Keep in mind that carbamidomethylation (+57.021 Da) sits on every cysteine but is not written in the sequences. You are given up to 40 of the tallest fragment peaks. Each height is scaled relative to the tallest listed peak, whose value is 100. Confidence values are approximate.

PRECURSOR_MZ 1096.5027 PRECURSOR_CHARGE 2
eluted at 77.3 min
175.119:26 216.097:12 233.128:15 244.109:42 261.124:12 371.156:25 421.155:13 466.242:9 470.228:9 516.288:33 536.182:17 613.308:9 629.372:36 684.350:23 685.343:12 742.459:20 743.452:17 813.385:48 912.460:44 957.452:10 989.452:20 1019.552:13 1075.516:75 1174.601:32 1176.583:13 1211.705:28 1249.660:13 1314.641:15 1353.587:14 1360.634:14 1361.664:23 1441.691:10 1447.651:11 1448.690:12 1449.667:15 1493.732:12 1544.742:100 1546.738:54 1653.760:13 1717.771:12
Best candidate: SQPYCDQFM(ox)NYLLNNLR
How sure: 0.90
Modified residues: oxidation on M9
Backbone bonds with an ion: 6 of 16
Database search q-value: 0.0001
Source protein: Importin-95 (SMACR_05454, A0A8S8ZI08)
Neutral mass: 2190.991 Da
Peak labels: 629.372 is y5; 516.288 is y4; 175.119 is y1; 742.459 is y6; 1019.552 is y8; 1249.660 is y10-64; 216.097 is b2

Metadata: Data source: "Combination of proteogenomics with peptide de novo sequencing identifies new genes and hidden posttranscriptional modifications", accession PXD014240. The sample analysed here came from Sordaria macrospora. The digest was prepared with trypsin.